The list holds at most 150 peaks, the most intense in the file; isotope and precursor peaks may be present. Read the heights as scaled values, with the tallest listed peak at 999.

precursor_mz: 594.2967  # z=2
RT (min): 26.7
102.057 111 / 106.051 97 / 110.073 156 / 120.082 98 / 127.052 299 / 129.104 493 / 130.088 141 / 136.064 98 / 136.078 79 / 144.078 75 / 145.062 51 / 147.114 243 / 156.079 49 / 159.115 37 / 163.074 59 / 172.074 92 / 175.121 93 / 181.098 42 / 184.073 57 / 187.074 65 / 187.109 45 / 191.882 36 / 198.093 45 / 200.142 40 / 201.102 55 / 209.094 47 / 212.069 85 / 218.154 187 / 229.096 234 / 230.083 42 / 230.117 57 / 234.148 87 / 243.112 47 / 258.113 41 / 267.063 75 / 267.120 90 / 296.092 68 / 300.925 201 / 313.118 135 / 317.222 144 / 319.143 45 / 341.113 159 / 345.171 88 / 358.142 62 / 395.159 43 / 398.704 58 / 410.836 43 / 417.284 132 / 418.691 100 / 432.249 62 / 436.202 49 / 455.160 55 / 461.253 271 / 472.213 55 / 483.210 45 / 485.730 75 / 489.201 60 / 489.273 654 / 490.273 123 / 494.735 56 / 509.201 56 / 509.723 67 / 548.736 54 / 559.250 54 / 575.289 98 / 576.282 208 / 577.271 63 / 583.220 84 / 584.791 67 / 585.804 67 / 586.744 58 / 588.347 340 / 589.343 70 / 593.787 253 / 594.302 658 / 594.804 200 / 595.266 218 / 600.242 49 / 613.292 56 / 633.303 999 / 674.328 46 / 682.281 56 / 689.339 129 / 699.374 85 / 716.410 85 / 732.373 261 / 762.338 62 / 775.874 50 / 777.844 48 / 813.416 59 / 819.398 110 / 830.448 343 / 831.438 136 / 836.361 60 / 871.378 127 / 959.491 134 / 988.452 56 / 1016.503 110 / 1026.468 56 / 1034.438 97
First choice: [+57.0215]-NGENQVGDVAK, moderate, 80%; or something else, very low, 20%
Precursor neutral mass: 1186.579 Da
What each peak is:
m/z 102.057: Imm-E
m/z 129.104: y1-H2O
m/z 130.088: y1-NH3
m/z 144.078: a1
m/z 147.114: y1
m/z 172.074: b1
m/z 200.142: y2-H2O
m/z 201.102: a2
m/z 212.069: b2-NH3
m/z 218.154: y2
m/z 229.096: b2
m/z 317.222: y3
m/z 341.113: b3-NH3
m/z 358.142: b3
m/z 432.249: y4
m/z 455.160: b4-NH3
m/z 489.273: y5
m/z 490.273: y5 M+1
m/z 583.220: b5-NH3
m/z 588.347: y6
m/z 600.242: b5
m/z 682.281: b6-NH3
m/z 699.374: y7-NH3
m/z 716.410: y7
m/z 813.416: y8-NH3
m/z 830.448: y8
m/z 871.378: b8
m/z 959.491: y9
m/z 1016.503: y10

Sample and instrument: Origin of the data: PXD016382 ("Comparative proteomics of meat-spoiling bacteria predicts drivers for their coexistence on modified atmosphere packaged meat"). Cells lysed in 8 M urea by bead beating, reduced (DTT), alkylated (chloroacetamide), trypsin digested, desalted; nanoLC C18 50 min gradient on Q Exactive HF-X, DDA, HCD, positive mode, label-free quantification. Sample conditions: material: bacterial cells; medium: meat simulation medium; time: exponential growth phase. The digest was prepared with trypsin. Mass spectrometer: Q Exactive HF-X. Fragmentation method: HCD.